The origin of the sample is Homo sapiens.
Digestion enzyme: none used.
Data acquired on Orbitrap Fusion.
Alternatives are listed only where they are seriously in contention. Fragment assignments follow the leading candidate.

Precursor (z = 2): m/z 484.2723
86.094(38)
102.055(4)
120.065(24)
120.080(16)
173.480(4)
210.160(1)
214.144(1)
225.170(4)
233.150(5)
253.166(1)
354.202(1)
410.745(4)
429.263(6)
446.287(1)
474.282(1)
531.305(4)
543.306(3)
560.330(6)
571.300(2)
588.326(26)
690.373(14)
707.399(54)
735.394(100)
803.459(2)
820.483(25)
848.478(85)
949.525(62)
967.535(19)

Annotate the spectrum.
- 735.394: b7
- 848.478: b8
- 707.399: a7
- 86.094: Imm-L/I
- 588.326: b6
- 820.483: a8
- 120.065: y1
- 967.535: parent
- 120.080: Imm-F
- 560.330: a6
- 233.150: y2
- 102.055: y1-H2O
- 531.305: b5
- 571.300: b6-NH3
- 253.166: b2-NH3
- 474.282: b4
- 446.287: a4

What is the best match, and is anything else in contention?
RLGFGGFLT
Est. probability: 99%
Other candidates: nothing close

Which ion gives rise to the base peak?
Ion b7 is the peak at m/z 735.394: the first 7 residues (RLGFGGF), charge 1+.

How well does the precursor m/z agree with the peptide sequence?
Taking 484.2716 as the calculated m/z, the error equals +1.4 ppm.

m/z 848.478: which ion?
The peak at m/z 848.478 comes from b8, that is, the first 8 residues (RLGFGGFL), charge 1+.